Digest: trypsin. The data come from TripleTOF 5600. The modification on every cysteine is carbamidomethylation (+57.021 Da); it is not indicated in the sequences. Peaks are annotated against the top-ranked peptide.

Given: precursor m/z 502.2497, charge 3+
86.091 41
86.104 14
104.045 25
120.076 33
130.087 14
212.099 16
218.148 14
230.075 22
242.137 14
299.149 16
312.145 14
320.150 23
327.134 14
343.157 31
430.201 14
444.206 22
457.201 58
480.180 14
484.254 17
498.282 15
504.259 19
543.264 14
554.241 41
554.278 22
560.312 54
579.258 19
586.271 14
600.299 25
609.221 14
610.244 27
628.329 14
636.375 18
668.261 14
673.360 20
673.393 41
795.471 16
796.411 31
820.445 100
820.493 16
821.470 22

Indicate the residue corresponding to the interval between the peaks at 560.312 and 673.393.
Peak-to-peak difference 113.081; matches leucine or isoleucine (L/I), residue mass 113.084.

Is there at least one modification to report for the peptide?
No, none.

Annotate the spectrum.
218.148 y2+ | 560.312 y5+ | 673.393 y6+ | 820.445 y7+ | 230.075 b2+ | 343.157 b3+ | 457.201 b4+ | 554.241 b5+ | 130.087 y1-NH3+ | 543.264 y5-NH3+ | 668.261 b6-NH3+

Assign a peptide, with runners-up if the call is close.
NDLNPMFLDQVAK
Reliability: very high

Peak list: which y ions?
y2, y5, y6 and y7.

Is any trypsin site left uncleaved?
None were missed.

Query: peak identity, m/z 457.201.
The peak at m/z 457.201 is b4+: the first 4 residues (NDLN), charge 1+.

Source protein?
Phospholipase A-2-activating protein (PLAA, Q9Y263), residues 437 to 449.